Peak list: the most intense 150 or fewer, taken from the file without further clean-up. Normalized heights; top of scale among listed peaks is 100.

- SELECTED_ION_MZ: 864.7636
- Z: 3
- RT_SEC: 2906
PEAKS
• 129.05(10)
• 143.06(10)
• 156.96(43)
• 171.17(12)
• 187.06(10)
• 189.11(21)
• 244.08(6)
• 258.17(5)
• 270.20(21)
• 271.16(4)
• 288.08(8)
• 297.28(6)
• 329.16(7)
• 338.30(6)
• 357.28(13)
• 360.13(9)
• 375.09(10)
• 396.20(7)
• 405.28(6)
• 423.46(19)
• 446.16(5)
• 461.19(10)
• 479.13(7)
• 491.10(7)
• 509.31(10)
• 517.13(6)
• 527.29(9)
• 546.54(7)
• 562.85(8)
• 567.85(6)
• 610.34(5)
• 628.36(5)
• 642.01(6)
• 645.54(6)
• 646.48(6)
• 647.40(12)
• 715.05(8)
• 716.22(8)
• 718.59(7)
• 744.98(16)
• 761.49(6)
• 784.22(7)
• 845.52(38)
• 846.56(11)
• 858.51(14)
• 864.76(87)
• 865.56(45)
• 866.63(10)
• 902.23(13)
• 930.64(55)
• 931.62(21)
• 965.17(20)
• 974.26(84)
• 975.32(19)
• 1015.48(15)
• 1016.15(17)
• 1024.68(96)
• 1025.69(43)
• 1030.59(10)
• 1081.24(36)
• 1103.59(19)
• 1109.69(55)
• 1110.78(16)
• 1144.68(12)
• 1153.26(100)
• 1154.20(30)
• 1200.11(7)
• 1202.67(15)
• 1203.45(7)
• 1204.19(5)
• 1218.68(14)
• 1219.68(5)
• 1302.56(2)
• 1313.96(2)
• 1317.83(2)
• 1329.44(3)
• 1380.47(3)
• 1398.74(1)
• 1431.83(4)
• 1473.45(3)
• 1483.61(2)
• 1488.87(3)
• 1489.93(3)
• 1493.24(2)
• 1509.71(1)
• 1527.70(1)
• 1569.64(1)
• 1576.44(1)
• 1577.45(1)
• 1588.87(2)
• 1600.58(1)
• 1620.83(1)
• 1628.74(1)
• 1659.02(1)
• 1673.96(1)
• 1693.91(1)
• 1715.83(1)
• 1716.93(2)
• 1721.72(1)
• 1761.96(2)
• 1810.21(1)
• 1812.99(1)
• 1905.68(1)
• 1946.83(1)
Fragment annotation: y24^2 at 1153.26, y21^2 at 1024.68, y20^2 at 974.26, y23^2 at 1109.69, y19^2 at 930.64, y8 at 845.52, y22^2 at 1081.24, b3-H2O at 270.20, b2 at 189.11, y10 at 1103.59, y8^2 at 423.46, y14^2 at 744.98, y25^2 at 1202.67, y21-H2O^2 at 1015.48, y11 at 1218.68, y17^2 at 858.51, b4-H2O at 357.28, y18^2 at 902.23, b2-H2O at 171.17, y6 at 647.40, y8 13C at 846.56, b4 or y7^2 at 375.09, y1-H2O at 129.05, y4 at 461.19, b6-H2O at 527.29, y3 at 360.13, b3 at 288.08, y11 13C at 1219.68, b7-H2O at 628.36, y13 at 1431.83, y14 at 1488.87, y17 at 1715.83
Ranked matches:
#1 STVSGLTSGSGGLGNVDEEPTSVTGRK (secure)
Chemical formula: C105H178N32O44
Calculated monoisotopic mass: 2591.2675 Da
Precursor error: +0.6 ppm
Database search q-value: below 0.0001
Protein: Bridge-like lipid transfer protein family member 1 (Bltp1, A2AAE1)
Protein positions: 4172-4198
Precursor neutral mass: 2591.269 Da
Residues the ladder does not order: S1-T2, G11-L13, N15-V16, P20-T21, S22-V23, G25-K27

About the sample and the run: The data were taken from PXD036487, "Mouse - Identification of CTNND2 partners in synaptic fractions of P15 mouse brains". Taxonomy: Mus musculus. The study seeks binding partners of the synaptic protein CTNND2 (delta-catenin) in developing synapses. Synaptic membrane fractions from postnatal day 15 mouse brains were immunoprecipitated with an anti-CTNND2 antibody or control rabbit IgG, and the bound proteins were identified by LC-MS/MS. Digestion enzyme: trypsin. Recorded with HCD fragmentation (instrument: Orbitrap Fusion). Fragment masses are of low resolution, good to about 0.5 m/z.